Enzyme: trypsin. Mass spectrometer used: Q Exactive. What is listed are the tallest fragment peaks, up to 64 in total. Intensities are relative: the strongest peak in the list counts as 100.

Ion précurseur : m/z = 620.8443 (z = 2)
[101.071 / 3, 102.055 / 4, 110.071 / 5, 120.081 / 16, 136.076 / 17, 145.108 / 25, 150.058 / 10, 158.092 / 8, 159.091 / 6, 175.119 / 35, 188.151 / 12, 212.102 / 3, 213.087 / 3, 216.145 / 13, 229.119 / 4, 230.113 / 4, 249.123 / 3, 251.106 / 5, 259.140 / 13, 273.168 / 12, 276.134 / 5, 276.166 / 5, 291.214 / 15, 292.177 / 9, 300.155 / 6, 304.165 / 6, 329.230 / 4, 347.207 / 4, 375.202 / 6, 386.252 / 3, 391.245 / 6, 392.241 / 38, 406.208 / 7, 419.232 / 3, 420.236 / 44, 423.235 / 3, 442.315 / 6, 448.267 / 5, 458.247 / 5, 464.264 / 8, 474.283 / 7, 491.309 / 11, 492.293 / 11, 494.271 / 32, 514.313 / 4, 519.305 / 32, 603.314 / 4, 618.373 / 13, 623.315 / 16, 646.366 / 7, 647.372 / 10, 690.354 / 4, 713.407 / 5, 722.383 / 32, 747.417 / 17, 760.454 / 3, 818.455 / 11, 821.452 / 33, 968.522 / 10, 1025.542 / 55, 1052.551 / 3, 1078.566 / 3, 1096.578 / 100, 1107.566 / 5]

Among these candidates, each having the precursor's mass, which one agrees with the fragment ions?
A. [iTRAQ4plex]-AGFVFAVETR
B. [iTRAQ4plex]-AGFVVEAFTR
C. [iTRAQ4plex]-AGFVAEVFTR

B = [iTRAQ4plex]-AGFVVEAFTR. Count of matched b and y ions: 10 for A, 16 for B and 12 for C.

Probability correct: 99%
Fragment ions:
m/z 175.119: y1
m/z 276.166: y2
m/z 423.235: y3
m/z 494.271: y4
m/z 623.315: y5
m/z 722.383: y6
m/z 821.452: y7
m/z 968.522: y8
m/z 1025.542: y9
m/z 216.145: b1
m/z 273.168: b2
m/z 420.236: b3
m/z 519.305: b4
m/z 618.373: b5
m/z 747.417: b6
m/z 818.455: b7
m/z 158.092: y1-NH3
m/z 259.140: y2-NH3
m/z 406.208: y3-NH3
m/z 188.151: a1
m/z 392.241: a3
m/z 491.309: a4
m/z 229.119: internal VE
m/z 249.123: internal FT
m/z 300.155: internal VEA
m/z 304.165: internal GFV
m/z 102.055: Imm-E
m/z 120.081: Imm-F
m/z 145.108: intact tag